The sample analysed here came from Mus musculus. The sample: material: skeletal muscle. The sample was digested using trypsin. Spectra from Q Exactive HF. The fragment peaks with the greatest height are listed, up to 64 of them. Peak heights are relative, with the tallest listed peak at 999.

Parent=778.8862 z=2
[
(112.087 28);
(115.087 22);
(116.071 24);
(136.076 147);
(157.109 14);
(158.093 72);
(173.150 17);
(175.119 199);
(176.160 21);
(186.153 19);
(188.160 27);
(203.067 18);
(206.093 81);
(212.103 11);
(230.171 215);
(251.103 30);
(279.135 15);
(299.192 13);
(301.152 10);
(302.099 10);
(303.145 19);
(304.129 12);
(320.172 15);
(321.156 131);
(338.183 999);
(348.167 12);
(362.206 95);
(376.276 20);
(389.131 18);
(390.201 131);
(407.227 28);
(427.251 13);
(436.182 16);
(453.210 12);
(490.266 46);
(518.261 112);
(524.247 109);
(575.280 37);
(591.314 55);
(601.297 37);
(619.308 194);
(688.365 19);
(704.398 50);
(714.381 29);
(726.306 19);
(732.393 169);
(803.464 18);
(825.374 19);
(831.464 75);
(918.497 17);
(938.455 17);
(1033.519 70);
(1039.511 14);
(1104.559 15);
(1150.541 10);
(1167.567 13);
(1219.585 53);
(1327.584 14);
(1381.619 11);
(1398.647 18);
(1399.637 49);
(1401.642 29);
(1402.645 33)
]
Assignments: {"338.18": "y2", "230.17": "tag ion", "175.12": "y1", "619.31": "b3", "732.39": "b4", "136.08": "imm Y", "321.16": "y2-NH3", "390.20": "b1", "518.26": "b2", "524.25": "y4", "362.21": "a1", "831.46": "b5", "158.09": "y1-NH3", "1033.52": "b7", "591.31": "a3", "1219.59": "b9", "704.40": "a4", "490.27": "a2", "601.30": "b3-H2O", "575.28": "y10-H2O^2+", "714.38": "b4-H2O", "112.09": "imm R-NH3", "825.37": "y7", "726.31": "y6", "803.46": "a5", "389.13": "internal-SDAD", "203.07": "internal-SD", "918.50": "b6", "938.46": "y8", "436.18": "y3-NH3", "1104.56": "b8", "320.17": "y2-H2O", "1039.51": "y9", "157.11": "y1-H2O", "1167.57": "y10", "453.21": "y3", "302.10": "internal-DAD", "1150.54": "y10-NH3"}
Interpretation: (tmt)-C(cam)QTLVSDADYR, firm, 99%
Chemical formula: C62[13C]4H106N17[15N]O23S | Bonds covered: 10 of 10 | Residues the ladder does not order: none